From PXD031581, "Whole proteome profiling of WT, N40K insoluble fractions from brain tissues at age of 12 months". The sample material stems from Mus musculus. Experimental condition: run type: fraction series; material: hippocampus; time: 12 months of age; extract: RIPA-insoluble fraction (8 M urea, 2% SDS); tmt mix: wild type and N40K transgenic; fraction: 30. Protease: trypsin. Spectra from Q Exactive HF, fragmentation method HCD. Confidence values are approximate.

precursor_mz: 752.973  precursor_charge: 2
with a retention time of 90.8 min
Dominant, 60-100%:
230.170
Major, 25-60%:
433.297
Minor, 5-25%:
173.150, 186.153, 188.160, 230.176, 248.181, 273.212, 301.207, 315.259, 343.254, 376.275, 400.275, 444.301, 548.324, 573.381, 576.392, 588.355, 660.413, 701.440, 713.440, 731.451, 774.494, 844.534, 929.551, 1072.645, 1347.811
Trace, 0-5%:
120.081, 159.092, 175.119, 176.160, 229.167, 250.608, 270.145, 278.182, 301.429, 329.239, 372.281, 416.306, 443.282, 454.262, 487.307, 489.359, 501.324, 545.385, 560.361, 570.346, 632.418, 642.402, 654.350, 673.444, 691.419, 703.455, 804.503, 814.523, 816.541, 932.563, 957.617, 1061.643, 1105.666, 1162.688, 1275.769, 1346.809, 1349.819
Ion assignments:
intact tag 230.170
y1 376.275
b1 301.207
y3 576.392
b2 400.275
b4 588.355
a1 273.212
b5 701.440
b7 929.551
y2 489.359
b3 487.307
y5 804.503
a2 372.281
y4 691.419
b4-H2O 570.346
y8 1105.666
a4 560.361
b6 814.523
a5 673.444
Sequence: (+229.16)-AVSTLIDSLK(+229.16)
Est. probability: 0.99
Monoisotopic mass: 1503.9278 Da
Intensity explained: 41%
Observed mass: 1503.931 Da